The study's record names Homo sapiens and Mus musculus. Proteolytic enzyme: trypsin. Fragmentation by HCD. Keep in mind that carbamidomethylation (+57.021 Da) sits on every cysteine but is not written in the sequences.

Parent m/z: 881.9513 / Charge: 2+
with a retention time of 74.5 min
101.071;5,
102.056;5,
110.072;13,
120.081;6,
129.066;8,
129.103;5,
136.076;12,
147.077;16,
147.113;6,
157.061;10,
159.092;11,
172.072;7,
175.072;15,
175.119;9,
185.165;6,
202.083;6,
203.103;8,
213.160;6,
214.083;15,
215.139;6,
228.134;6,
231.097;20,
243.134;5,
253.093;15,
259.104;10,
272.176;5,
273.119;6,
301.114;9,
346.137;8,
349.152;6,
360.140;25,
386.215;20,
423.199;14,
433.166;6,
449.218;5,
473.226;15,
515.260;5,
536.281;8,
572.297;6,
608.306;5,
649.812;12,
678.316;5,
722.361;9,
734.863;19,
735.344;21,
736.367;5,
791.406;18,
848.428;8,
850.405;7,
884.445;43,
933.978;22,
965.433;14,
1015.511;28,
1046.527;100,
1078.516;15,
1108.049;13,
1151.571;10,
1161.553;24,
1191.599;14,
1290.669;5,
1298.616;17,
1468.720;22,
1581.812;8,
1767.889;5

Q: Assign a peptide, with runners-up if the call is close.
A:
* TEELVLLDNGAGADAFK, probability 99%

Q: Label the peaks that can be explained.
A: y1+ 147.113 | y6+ 608.306 | y8+ 736.367 | y9+ 850.405 | y10+ 965.433 | y11+ 1078.516 | y12+ 1191.599 | y13+ 1290.669 | b2+ 231.097 | b3+ 360.140 | b4+ 473.226 | b5+ 572.297 | y1-H2O+ 129.103 | a2+ 203.103 | imm(E) 102.056 | imm(F) 120.081

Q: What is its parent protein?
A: Calcium-activated chloride channel regulator 4A (Clca4a, Q6Q473, Mus musculus), residues 641 to 657 (other genes whose proteins hold it: 1).

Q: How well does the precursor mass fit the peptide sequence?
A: +5.4 ppm, based on a calculated m/z of 881.9465.

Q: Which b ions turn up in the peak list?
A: b2, b3, b4 and b5.

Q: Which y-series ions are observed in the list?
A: y1, y6, y8, y9, y10, y11, y12 and y13.